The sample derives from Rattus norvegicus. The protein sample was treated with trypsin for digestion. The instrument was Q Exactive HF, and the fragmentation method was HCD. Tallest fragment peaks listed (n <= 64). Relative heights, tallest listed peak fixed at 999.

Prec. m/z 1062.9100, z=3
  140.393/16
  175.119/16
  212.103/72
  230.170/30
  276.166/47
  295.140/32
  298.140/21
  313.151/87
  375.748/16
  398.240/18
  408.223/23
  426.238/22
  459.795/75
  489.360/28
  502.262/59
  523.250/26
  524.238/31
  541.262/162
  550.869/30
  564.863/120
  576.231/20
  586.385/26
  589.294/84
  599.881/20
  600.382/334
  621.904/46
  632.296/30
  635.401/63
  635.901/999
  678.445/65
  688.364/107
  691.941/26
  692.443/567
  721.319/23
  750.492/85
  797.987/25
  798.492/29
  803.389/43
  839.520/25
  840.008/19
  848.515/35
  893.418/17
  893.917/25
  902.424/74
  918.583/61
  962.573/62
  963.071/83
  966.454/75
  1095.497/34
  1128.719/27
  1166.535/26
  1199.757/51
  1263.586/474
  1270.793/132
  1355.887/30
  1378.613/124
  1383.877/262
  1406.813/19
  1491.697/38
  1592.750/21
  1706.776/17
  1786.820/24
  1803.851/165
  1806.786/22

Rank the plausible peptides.
  [+229.1629]-YK[+229.1629]PAPLAALPNTLDPAEYDVSPETR (99%)

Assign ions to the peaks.
175.119 y1+ | 212.103 internal PN | 230.170 cleaved tag | 276.166 y2+ | 295.140 internal PNT-H2O | 298.140 internal PAE | 313.151 internal PNT | 375.748 b2++ | 426.238 internal LPNT | 459.795 b4++ | 502.262 y4+ | 541.262 internal PNTLD | 564.863 b6++ | 576.231 internal PAEYD | 589.294 y5+ | 600.382 b7++ | 632.296 y11++ | 635.901 b8++ | 688.364 y6+ | 692.443 b9++ | 750.492 b2+ | 797.987 b11++ | 798.492 b11++ isotope | 803.389 y7+ | 840.008 b12-NH3++ | 848.515 b12++ | 893.418 y16-H2O++ | 893.917 y16-NH3++ | 902.424 y16++ | 918.583 b4+ | 962.573 b14++ | 963.071 b14++ isotope | 966.454 y8+ | 1095.497 y9+ | 1128.719 b6+ | 1166.535 y10+ | 1199.757 b7+ | 1263.586 y11+ | 1270.793 b8+ | 1355.887 a9+ | 1378.613 y12+ | 1383.877 b9+ | 1491.697 y13+ | 1592.750 y14+ | 1706.776 y15+ | 1786.820 y16-NH3+ | 1803.851 y16+

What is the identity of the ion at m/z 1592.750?
m/z 1592.750 is y14+: the last 14 residues (TLDPAEYDVSPETR), charge 1+.

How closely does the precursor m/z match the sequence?
Error +2.1 ppm vs. calculated m/z 1062.9078.

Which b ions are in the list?
b2, b4, b6, b7, b8, b9, b11, b12 and b14.